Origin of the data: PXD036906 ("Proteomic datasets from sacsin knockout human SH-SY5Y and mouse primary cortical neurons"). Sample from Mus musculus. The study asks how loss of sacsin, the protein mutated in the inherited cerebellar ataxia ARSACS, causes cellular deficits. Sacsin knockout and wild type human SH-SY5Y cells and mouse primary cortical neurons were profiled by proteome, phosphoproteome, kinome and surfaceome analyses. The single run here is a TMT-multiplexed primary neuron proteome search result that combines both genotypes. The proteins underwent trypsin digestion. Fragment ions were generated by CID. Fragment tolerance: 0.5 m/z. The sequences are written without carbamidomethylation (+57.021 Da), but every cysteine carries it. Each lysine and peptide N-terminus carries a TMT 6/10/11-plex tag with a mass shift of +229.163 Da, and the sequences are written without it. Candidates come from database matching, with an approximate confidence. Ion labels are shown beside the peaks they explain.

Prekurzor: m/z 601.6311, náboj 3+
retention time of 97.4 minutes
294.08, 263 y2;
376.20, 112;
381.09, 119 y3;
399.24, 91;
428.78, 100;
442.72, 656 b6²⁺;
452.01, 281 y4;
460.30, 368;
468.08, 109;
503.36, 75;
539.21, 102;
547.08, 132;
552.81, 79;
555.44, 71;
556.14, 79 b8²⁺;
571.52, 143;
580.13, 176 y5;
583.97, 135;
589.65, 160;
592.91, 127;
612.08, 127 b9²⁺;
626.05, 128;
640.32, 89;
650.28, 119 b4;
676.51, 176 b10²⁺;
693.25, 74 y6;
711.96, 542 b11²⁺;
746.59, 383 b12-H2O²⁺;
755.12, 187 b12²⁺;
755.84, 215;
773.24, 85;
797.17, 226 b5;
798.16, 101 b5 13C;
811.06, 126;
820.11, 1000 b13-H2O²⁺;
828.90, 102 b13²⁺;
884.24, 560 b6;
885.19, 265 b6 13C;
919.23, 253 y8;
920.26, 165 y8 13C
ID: FGSEFSPELQASFQ
Confidence: 99%
Lower-ranked matches: none
Mods: only the fixed ones
Calculated mass: 1801.8726 Da
Precursor mass error: -0.6 ppm
Explained intensity: 71%
Source protein: Hemoglobin fetal subunit beta (P02081)
Protein's organism: Bos taurus